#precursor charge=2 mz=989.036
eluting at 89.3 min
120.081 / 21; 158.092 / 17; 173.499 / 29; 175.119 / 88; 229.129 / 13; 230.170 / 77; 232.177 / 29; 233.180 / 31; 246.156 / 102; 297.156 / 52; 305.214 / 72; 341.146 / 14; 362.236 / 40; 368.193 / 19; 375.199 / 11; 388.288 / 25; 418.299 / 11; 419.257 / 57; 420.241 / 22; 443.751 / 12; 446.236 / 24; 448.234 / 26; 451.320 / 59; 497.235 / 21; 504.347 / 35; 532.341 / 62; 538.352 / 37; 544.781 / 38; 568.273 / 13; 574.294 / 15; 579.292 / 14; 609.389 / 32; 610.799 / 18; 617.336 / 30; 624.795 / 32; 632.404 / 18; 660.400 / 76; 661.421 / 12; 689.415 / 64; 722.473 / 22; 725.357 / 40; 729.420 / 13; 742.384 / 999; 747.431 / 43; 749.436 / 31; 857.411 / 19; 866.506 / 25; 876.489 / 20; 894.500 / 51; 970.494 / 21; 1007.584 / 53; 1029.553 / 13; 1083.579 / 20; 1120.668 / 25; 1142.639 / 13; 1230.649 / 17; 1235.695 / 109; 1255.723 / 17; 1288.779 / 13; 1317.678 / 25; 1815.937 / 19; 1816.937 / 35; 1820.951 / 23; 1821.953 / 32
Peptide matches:
* (tmtpro)-GGLQSFLLDPAQAEAR (prob. 0.99)
Molecular formula: C81[13C]7H142N22[15N]2O27; Calculated monoisotopic mass: 1976.0652 Da; Bond coverage: 14 of 15; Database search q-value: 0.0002; Precursor neutral mass: 1976.057 Da
Interpreted peaks:
- immonium F, 120.081
- y_1-NH3+, 158.092
- y_1+, 175.119
- y_2-NH3+, 229.129
- y_2+, 246.156
- int(PAQ), 297.156
- whole tag, 305.214
- b_1+, 362.236
- int(PAQA), 368.193
- y_3+, 375.199
- b_2+, 419.257
- y_4+, 446.236
- int(PAQAE), 497.235
- a_3+, 504.347
- b_3+, 532.341
- int(PAQAEA), 568.273
- y_5+, 574.294
- a_4+, 632.404
- b_4+, 660.400
- y_7-NH3+, 725.357
- b_5-H2O+, 729.420
- y_7+, 742.384
- b_5+, 747.431
- y_8+, 857.411
- a_6+, 866.506
- b_6-H2O+, 876.489
- b_6+, 894.500
- y_9+, 970.494
- b_7+, 1007.584
- y_10+, 1083.579
- b_8+, 1120.668
- y_11+, 1230.649
- b_9+, 1235.695
- y_12+, 1317.678

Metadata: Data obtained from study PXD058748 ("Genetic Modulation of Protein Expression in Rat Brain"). Derived from Rattus norvegicus. The digesting enzyme was trypsin. Run on Orbitrap Fusion, fragmented with HCD.